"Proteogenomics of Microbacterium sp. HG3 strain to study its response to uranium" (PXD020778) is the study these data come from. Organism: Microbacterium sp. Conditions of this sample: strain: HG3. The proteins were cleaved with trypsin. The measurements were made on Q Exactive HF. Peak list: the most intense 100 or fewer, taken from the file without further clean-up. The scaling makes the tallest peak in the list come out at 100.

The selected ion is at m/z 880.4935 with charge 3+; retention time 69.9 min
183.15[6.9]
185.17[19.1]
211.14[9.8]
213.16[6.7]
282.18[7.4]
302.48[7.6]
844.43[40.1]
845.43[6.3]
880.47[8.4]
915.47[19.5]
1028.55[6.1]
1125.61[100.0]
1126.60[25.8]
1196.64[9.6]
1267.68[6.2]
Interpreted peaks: 844.43 y7, 915.47 y8, 1028.55 y9, 1125.61 y10, 1196.64 y11, 1267.68 y12, 213.16 b2, 185.17 a2, 183.15 internal-PL-CO, 211.14 internal-PL, 282.18 internal-APL, 845.43 y7 iso1, 1126.60 y10 iso1
Likeliest peptide: IVLDHLGKPAVGTAAAPLAPSAEWVR
Conf.: 90%
Not ruled out: none found
Molecular formula: C121H195N33O33
Calculated mass: 2638.4595 Da
Error: -0.3 ppm
Matched intensity: 94%
Bond coverage: 7 of 25
Precursor neutral mass: 2638.459 Da